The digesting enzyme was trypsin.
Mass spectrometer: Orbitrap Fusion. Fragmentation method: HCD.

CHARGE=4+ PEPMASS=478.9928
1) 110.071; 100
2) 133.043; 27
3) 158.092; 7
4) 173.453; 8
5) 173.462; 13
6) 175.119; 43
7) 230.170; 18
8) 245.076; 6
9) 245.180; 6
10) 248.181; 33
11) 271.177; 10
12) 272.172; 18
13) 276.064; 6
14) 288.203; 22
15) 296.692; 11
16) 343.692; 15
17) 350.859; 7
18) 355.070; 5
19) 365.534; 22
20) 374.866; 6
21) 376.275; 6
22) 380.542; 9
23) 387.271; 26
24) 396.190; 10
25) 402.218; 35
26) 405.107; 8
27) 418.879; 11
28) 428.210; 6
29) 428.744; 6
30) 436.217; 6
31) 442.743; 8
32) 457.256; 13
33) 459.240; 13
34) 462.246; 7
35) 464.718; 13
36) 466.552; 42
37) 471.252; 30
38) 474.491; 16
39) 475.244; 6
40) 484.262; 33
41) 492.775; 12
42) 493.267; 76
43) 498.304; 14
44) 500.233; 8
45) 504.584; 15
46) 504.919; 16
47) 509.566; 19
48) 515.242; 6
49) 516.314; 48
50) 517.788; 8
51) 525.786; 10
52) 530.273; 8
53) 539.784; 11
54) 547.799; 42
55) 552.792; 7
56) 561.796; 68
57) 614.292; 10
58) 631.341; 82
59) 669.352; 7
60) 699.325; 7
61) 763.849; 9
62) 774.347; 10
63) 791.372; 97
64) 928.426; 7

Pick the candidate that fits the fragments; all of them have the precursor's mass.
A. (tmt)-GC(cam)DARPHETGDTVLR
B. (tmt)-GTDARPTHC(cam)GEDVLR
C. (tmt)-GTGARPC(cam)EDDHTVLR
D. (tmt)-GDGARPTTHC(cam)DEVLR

D

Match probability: 99%
Peak labels: 110.071 [Imm-H] | 133.043 [Imm-C(cam)] | 158.092 [y1-NH3] | 175.119 [y1] | 230.170 [tag ion] | 245.076 [int(DE)] | 271.177 [y2-NH3] | 276.064 [int(C(cam)D)] | 288.203 [y2] | 343.692 [b5^2] | 374.866 [b9^3] | 387.271 [y3] | 396.190 [y6^2] | 402.218 [b2] | 405.107 [int(C(cam)DE)] | 428.210 [b10^3] | 442.743 [b7^2] | 459.240 [b3] | 464.718 [y7^2] | 466.552 [b11^3] | 474.491 [precursor-H2O^4] | 484.262 [b8-H2O^2] | 493.267 [b8^2] | 498.304 [y4-H2O] | 504.584 [y13^3] | 504.919 [y13^3 13C] | 509.566 [b12^3] | 515.242 [y8^2] | 516.314 [y4] | 530.273 [b4] | 552.792 [b9-H2O^2] | 561.796 [b9^2] | 614.292 [y10^2] | 631.341 [y5] | 669.352 [b5-NH3] | 699.325 [b11^2] | 763.849 [b12^2] | 774.347 [y6-NH3] | 791.372 [y6] | 928.426 [y7]